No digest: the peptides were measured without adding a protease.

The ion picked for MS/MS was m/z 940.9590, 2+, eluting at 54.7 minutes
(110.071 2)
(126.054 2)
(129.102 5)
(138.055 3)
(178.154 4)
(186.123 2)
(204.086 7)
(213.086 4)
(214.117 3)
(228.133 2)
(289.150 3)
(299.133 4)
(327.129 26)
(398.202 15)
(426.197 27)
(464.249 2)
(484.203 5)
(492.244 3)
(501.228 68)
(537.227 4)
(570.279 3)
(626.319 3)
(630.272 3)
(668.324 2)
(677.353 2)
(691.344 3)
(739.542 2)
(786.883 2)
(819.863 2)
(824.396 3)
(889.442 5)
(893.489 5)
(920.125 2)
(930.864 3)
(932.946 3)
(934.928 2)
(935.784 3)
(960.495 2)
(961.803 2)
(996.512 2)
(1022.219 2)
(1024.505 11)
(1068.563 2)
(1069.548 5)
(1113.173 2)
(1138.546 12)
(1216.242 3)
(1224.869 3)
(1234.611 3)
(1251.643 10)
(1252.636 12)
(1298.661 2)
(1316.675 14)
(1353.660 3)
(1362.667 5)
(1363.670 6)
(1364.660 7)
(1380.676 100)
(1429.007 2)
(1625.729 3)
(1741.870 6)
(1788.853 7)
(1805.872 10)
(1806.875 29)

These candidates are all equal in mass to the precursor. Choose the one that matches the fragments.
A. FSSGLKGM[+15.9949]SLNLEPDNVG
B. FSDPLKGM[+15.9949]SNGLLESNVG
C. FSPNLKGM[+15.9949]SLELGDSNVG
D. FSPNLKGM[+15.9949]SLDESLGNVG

FSSGLKGM[+15.9949]SLNLEPDNVG, labeled A.

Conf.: 0.99
Peak annotations: 186.123 is int. KG, 213.086 is int. PD, 214.117 is int. NV, 228.133 is int. LN, 289.150 is y(3), 327.129 is int. PDN, 426.197 is int. PDNV, 464.249 is a(5), 484.203 is y(5)-NH3, 492.244 is b(5), 501.228 is y(5), 626.319 is b(12)²⁺, 630.272 is y(6), 677.353 is b(7), 824.396 is b(8), 996.512 is a(10), 1024.505 is b(10), 1138.546 is b(11), 1234.611 is b(12)-NH3, 1251.643 is b(12), 1252.636 is b(12) iso1, 1316.675 is b(13)-CH4SO, 1362.667 is b(13)-H2O, 1363.670 is b(13)-NH3, 1380.676 is b(13), 1741.870 is b(17)-CH4SO, 1788.853 is b(17)-NH3, 1805.872 is b(17)